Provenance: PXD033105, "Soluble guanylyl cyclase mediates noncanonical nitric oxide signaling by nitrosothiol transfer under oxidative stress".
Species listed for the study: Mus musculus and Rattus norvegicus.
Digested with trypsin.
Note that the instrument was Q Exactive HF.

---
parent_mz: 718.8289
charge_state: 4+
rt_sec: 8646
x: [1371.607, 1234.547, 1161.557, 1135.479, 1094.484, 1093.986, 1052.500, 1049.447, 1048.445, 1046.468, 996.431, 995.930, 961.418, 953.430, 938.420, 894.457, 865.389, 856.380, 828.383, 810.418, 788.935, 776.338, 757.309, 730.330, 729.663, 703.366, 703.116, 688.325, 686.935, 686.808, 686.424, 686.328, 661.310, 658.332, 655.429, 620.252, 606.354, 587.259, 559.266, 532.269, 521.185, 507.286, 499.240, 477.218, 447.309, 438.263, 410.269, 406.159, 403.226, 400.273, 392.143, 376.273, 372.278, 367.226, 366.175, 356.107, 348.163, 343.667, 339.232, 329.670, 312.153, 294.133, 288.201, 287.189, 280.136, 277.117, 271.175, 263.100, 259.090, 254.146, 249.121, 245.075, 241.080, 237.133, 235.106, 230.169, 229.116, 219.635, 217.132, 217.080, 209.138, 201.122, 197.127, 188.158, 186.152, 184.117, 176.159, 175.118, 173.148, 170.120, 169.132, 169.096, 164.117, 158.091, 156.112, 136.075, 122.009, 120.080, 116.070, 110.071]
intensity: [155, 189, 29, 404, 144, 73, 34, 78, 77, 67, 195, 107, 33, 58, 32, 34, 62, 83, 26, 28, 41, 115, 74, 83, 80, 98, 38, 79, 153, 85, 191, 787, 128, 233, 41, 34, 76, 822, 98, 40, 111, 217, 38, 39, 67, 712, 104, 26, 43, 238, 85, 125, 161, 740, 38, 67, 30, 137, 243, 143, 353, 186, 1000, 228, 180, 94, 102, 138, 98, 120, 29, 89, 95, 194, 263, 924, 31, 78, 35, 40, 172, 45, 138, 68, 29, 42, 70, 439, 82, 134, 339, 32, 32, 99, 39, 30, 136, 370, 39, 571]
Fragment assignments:
110.071 → immonium H
120.080 → immonium F
158.091 → y1-NH3
169.132 → int(VP-CO)
175.118 → y1
184.117 → b1++
197.127 → int(VP)
201.122 → int(EV-CO)
209.138 → int(VH-CO)
217.080 → int(DE-CO)
219.635 → b2++
229.116 → int(EV)
230.169 → cleaved tag
235.106 → int(DF-CO)
237.133 → int(VH)
241.080 → int(EE-H2O)
245.075 → int(DE)
249.121 → int(FE-CO)
259.090 → int(EE)
263.100 → int(DF)
271.175 → y2-NH3
277.117 → int(FE)
288.201 → y2
294.133 → b3++
312.153 → int(PVD)
339.232 → a1
343.667 → b4++
348.163 → int(EVH-H2O)
366.175 → int(EVH)
367.226 → b1
392.143 → int(DFE)
403.226 → y3
406.159 → int(FEE)
410.269 → a2
438.263 → b2
499.240 → b7++
521.185 → int(DFEE)
532.269 → y4
559.266 → a3
587.259 → b3
658.332 → a4
661.310 → y5
686.328 → b4
729.663 → y19+++
776.338 → y6
938.420 → y16++
961.418 → y8
995.930 → y17++
996.431 → y17++ M+1
1048.445 → y9
1049.447 → y9 M+1
1093.986 → y19++
1094.484 → y19++ M+1
1135.479 → y10
1234.547 → y11
1371.607 → y12
Candidate: (+229.16)-HAC(+45.99)VPVDFEEVHVSSNADEEDIR
Assignment confidence: 0.99
Competing matches: n/a
PTMs: a TMT 6/10/11-plex tag on the N-terminus and methylthio (MMTS) blocking on C3; Elemental formula: C118[13C]4H187N32[15N]O43S2; Mass error: -4.9 ppm; Intensity explained: 76%; Backbone bonds with an ion: 17 of 22; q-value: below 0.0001; Precursor neutral mass: 2871.286 Da